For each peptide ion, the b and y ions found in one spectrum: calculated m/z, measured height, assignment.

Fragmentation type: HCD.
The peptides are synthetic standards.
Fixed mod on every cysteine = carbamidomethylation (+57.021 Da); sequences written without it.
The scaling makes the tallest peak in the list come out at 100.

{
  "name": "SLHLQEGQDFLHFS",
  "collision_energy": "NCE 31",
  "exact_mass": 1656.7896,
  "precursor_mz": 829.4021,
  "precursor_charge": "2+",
  "peaks": [[201.123, 3, "b2"], [253.118, 6, "y2"], [338.182, 100, "b3"], [390.177, 48, "y3"], [451.266, 24, "b4"], [503.261, 8, "y4"], [504.741, 8, "b9++"], [578.275, 3, "b10++"], [579.325, 15, "b5"], [650.330, 8, "y5"], [703.347, 14, "b12++"], [708.367, 15, "b6"], [729.344, 18, "y12++"], [765.389, 8, "b7"], [893.448, 6, "b8"], [950.437, 12, "y8"], [1008.474, 21, "b9"], [1079.479, 10, "y9"], [1155.543, 28, "b10"], [1207.538, 9, "y10"], [1268.627, 35, "b11"], [1320.622, 17, "y11"], [1457.681, 3, "y12"]]
}

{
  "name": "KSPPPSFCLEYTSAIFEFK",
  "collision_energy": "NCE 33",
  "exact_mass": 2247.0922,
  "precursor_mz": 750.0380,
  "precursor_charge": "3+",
  "peaks": [[147.113, 21, "y1"], [157.097, 11, "b3++"], [216.134, 20, "b2"], [254.150, 2, "b5++"], [294.181, 69, "y2"], [313.187, 9, "b3"], [371.200, 2, "b7++"], [410.240, 10, "b4"], [423.224, 27, "y3"], [451.215, 16, "b8++"], [507.758, 14, "b9++"], [570.292, 92, "y4"], [572.279, 17, "b10++"], [594.325, 21, "b6"], [653.810, 7, "b11++"], [674.345, 2, "y11++"], [683.376, 49, "y5"], [704.334, 7, "b12++"], [741.393, 32, "b7"], [754.413, 48, "y6"], [841.445, 100, "y7"], [901.424, 38, "b8"], [942.493, 98, "y8"], [968.464, 5, "y16++"], [1014.508, 17, "b9"], [1016.990, 3, "y17++"], [1105.556, 71, "y9"], [1143.550, 37, "b10"], [1234.599, 37, "y10"], [1306.614, 2, "b11"], [1347.683, 10, "y11"]]
}

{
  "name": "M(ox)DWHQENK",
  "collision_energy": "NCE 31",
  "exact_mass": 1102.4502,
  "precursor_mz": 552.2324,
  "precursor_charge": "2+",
  "peaks": [[147.113, 52, "y1"], [261.156, 80, "y2"], [263.070, 34, "b2"], [328.162, 11, "y5++"], [390.198, 18, "y3"], [421.201, 51, "y6++"], [449.149, 24, "b3"], [478.715, 11, "y7++"], [518.257, 46, "y4"], [586.208, 29, "b4"], [655.316, 100, "y5"], [714.266, 23, "b5"], [841.395, 38, "y6"], [843.309, 44, "b6"], [956.422, 16, "y7"], [957.352, 24, "b7"]]
}